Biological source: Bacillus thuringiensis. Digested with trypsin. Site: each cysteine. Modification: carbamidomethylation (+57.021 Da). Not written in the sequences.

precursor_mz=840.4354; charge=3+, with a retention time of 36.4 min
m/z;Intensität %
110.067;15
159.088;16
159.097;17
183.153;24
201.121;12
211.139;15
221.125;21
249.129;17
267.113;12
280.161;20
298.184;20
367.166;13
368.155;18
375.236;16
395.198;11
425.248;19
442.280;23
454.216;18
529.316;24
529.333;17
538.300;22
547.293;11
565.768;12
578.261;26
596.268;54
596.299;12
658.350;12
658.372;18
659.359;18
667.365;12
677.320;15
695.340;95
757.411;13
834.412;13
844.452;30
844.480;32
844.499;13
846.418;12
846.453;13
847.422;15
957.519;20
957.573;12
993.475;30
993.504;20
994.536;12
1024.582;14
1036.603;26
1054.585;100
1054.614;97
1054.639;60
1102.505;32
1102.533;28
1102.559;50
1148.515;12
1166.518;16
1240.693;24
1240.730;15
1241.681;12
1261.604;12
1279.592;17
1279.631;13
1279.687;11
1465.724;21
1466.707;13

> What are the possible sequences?
HETLDVPGTESLWPLSVESPIGR (prob. 99%)

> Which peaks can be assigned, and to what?
1054.59: y(10), 695.34: b(6), 596.27: b(5), 844.45: y(8), 578.26: b(5)-H2O, 529.32: y(5), 442.28: y(4), 1465.72: b(13), 957.52: y(9), 425.25: y(4)-NH3, 368.16: b(3), 1166.52: b(11), 677.32: b(6)-H2O, 757.41: y(7), 1279.63: b(12), 834.41: p-H2O³⁺, 267.11: b(2), 658.35: y(6), 1148.52: b(11)-H2O, 1261.60: b(12)-H2O

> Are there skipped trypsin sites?
Missed cleavages: none.

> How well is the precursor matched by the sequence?
theoretical_mz=840.4307; error=+5.6 ppm.